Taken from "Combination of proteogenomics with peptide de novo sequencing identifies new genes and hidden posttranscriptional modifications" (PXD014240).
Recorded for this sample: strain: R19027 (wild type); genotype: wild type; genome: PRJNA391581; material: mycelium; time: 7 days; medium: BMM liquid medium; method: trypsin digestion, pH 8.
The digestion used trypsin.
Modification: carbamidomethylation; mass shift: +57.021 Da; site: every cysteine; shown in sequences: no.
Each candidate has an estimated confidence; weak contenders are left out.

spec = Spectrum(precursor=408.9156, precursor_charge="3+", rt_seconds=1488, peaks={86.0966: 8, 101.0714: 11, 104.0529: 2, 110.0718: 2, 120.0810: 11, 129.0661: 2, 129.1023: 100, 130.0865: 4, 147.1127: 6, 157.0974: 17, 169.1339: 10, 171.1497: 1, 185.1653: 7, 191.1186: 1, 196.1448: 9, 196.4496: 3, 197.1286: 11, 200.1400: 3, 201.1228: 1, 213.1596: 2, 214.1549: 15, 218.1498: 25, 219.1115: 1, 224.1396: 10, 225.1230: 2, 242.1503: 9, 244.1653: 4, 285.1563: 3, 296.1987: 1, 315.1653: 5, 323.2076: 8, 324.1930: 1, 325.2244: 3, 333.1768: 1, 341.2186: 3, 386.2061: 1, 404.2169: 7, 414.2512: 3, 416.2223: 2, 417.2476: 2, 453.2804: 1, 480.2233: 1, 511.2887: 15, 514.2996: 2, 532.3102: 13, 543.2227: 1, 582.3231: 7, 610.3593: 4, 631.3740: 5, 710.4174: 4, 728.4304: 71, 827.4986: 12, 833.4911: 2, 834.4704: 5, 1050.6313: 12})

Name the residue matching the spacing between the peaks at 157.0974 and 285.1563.
The interval measures 128.0589 and matches glutamine (Q), residue mass 128.0586.

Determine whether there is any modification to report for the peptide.
No modifications to list.

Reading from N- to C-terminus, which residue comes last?
K (lysine).

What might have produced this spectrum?
GVQIVPVKADAK, probability 99%

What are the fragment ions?
Imm-L/I 86.0966
Imm-Q 101.0714
a2 129.1023
y1-NH3 130.0865
y1 147.1127
b2 157.0974
internal VP-CO 169.1339
internal IV-CO 185.1653
internal VP 197.1286
y2-H2O 200.1400
y2-NH3 201.1228
internal IV 213.1596
internal QI-CO 214.1549
y2 218.1498
internal QI 242.1503
b3 285.1563
internal VPV 296.1987
y3-H2O 315.1653
internal PVK 325.2244
y3 333.1768
internal VQI 341.2186
y4-H2O 386.2061
y4 404.2169
y8^2 414.2512
internal PVKAD 511.2887
y5-H2O 514.2996
y5 532.3102
internal PVKADA 582.3231
y6 631.3740
y7-H2O 710.4174
y7 728.4304
y8 827.4986
y10-H2O 1050.6313

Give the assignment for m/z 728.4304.
m/z 728.4304 is assigned as y7, that is, the last 7 residues (PVKADAK), charge 1+.

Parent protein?
Aminotransferase class I/classII large domain-containing protein (SMACR_02605, A0A8S9A3N9), residues 230 to 241.

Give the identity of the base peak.
You are looking at a2 at m/z 129.1023, which corresponds to the first 2 residues (GV), charge 1+, minus CO.